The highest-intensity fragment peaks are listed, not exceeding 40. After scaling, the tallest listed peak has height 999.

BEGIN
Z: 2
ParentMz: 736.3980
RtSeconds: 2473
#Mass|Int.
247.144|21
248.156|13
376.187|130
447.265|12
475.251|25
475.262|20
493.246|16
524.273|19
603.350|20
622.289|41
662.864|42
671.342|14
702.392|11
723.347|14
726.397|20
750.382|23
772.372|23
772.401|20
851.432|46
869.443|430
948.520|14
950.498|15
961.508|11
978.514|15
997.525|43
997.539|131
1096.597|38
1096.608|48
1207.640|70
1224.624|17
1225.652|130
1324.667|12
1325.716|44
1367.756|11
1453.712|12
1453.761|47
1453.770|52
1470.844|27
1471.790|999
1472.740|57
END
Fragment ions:
y_4	524.273
y_5	671.342
y_7	869.443
y_8	997.539
y_9	1096.608
y_10	1225.652
y_11++	662.864
b_2	247.144
b_3	376.187
b_4	475.251
b_5	603.350
b_8	948.520
b_10	1224.624
y_7-H2O	851.432
y_10-H2O	1207.640
a_4	447.265
precursor	1471.790
int. PTFF	493.246
int. PTFFE	622.289
Rank 1: FVEVKPTFFETK
Confidence: very high
Chemical formula: C72H106N14O19
Explained intensity: 81%
Bond coverage: 8 of 11
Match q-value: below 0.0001
Source protein: Insulinase family protein (D1632_17965, A0A3M7L9G8)
Position in protein: 707-718
Organism: Chryseobacterium nematophagum
Residues whose order the peaks leave open: P6-T7, F9-E10, T11-K12

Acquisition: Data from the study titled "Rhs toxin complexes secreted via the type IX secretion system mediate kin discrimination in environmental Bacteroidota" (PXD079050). Material from Chryseobacterium nematophagum was analysed. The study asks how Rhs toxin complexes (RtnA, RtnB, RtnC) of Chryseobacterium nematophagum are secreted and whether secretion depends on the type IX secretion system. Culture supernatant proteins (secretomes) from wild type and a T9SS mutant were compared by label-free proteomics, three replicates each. The sample: material: culture supernatant (secreted proteins); time: overnight culture; extract: TCA precipitation. Digestion was done with trypsin. Instrument for these spectra: timsTOF HT.